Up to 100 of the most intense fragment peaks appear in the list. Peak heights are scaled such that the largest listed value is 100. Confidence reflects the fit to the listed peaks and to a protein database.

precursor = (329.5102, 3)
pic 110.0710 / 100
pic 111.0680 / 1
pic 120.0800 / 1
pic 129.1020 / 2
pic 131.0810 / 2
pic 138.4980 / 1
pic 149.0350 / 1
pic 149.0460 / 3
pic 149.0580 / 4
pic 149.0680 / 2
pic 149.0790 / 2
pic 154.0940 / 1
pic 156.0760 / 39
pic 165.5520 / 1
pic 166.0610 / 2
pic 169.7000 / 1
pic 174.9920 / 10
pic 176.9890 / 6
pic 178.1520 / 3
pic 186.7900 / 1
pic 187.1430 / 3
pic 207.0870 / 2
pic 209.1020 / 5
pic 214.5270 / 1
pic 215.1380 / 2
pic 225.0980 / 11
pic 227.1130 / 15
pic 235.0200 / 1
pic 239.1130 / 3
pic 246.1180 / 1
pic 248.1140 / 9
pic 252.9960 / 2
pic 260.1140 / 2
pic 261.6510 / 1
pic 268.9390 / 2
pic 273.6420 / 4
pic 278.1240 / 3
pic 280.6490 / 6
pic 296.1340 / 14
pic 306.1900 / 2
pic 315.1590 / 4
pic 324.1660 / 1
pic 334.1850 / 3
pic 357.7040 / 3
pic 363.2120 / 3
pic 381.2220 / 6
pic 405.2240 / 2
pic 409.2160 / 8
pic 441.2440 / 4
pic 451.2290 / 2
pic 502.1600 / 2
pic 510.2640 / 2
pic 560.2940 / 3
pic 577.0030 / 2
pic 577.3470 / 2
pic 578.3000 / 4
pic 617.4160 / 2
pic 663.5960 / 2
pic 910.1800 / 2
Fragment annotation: imm. H = 110.0710; y1 = 156.0760; y2 = 227.1130; b3 = 296.1340; b2 = 225.0980; b4 = 409.2160; a4 = 381.2220; y5-H2O^2+ = 280.6490; y2-H2O = 209.1020; b6-H2O^2+ = 315.1590; y4 = 441.2440; b5^2+ = 273.6420; y5 = 578.3000; internal TI-CO = 187.1430; y5-H2O = 560.2940; internal HT = 239.1130; b3-H2O = 278.1240; internal TI = 215.1380; b2-H2O = 207.0870; b6^2+ = 324.1660
Best match: HSAIHTIAH (prob. 99%)
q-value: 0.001

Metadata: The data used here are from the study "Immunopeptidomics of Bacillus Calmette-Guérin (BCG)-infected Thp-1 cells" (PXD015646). Conditions of this sample: organism: Homo sapiens infected with Mycobacterium bovis BCG; strain: THP-1; material: macrophage-like cells (PMA-differentiated); treatment: infection with BCG-GFP; extract: HLA class I-bound peptides (W6/32 immunoprecipitation); fraction: pooled even HPLC fractions. A protease was not used on the sample before the peptides were measured. The instrument was Orbitrap Fusion Lumos.